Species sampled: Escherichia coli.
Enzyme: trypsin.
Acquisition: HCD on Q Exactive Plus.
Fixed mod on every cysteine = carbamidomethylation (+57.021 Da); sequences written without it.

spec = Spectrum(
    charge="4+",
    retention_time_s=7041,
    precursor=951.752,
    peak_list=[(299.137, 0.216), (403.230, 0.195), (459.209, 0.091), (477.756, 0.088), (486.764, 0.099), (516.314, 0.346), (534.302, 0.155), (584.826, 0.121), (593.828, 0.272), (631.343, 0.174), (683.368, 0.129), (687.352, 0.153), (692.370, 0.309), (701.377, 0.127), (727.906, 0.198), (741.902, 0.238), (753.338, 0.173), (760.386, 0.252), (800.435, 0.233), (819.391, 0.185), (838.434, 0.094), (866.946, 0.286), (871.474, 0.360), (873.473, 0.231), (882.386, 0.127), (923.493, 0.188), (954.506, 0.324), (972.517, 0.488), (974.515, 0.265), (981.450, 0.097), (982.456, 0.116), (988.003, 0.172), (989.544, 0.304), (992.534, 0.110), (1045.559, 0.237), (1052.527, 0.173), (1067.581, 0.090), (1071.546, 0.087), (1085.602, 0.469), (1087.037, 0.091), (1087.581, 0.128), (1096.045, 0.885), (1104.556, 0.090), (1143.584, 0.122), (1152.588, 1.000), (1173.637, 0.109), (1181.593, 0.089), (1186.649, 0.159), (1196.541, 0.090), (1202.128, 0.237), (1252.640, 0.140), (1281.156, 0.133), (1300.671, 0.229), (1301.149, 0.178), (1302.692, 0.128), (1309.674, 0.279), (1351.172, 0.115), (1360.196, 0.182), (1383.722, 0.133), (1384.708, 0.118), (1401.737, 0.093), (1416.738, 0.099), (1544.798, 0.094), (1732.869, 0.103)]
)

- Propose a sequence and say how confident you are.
  KAMLQDIATLTGGTVISEEIGMELEKATLEDLGQAK, probability 90%

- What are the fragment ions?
  1152.588 is y21 2+ | 1096.045 is y20 2+ | 972.517 is b9 | 1085.602 is b10 | 871.474 is b8 | 516.314 is y5 | 954.506 is b9-H2O | 692.370 is b14-H2O 2+ | 866.946 is y16 2+ | 1309.674 is y25 2+ | 593.828 is b11 2+ | 974.515 is y9 | 760.386 is y7 | 741.902 is b15-H2O 2+ | 1045.559 is y10 | 1202.128 is y22 2+ | 800.435 is b7 | 873.473 is y8 | 403.230 is y4 | 923.493 is y17 2+ | 1360.196 is y26 2+ | 1301.149 is y25-NH3 2+ | 631.343 is y6 | 1052.527 is y19 2+ | 988.003 is y18 2+ | 1186.649 is b11 | 534.302 is b10-H2O 2+ | 687.352 is b6 | 1252.640 is y23 2+ | 1281.156 is y24 2+ | 1383.722 is b14-H2O | 1302.692 is y12 | 701.377 is b14 2+ | 1143.584 is y21-H2O 2+ | 584.826 is b11-H2O 2+ | 1384.708 is b14-NH3 | 1351.172 is y26-H2O 2+ | 1173.637 is y11 | 1732.869 is y16 | 1416.738 is y27 2+ | 486.764 is b9 2+ | 1544.798 is y14 | 838.434 is y15 2+ | 1401.737 is b14 | 1087.037 is y20-H2O 2+ | 459.209 is internal ISEE | 1067.581 is b10-H2O | 477.756 is b9-H2O 2+